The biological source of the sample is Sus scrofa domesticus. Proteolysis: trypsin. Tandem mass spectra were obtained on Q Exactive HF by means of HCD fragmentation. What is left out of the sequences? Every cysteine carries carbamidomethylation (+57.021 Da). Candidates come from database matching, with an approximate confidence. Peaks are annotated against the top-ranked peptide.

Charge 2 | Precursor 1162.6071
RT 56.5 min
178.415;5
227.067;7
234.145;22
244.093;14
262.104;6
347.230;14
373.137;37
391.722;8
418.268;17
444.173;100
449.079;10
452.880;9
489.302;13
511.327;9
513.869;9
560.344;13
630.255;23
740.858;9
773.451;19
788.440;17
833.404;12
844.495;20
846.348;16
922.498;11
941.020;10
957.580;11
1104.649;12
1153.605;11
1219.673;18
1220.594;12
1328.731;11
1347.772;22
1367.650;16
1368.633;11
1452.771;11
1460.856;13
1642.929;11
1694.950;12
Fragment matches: b2-H2O (227.067); y2 (234.145); internal DQ (244.093); y3 (347.230); b3 (373.137); y4 (418.268); b4 (444.173); y5 (489.302); y6 (560.344); b5 (630.255); b12^2 (740.858); y9 (773.451); b15^2 (833.404); y10 (844.495); b7-H2O (846.348); y18^2 (941.020); y11 (957.580); y12 (1104.649); p-H2O^2 (1153.605); y13 (1219.673); y14 (1347.772); b11 (1367.650); y15 (1460.856); y17 (1694.950)
Peptide candidates:
1. (+42.01)-SDQAWSFLKDFLAGGVAAAISK (0.99)
Modified residues: acetylation on the N-terminus | Elemental formula: C107H162N26O32 | Mass error: +6.4 ppm | Share of listed intensity explained: 77% | Protein: ADP/ATP translocase (SLC25A4, A0A4X1VRN7) | Measured neutral mass: 2323.200 Da | Stretches of unproven order: S1-Q3, S6-F7, S21-K22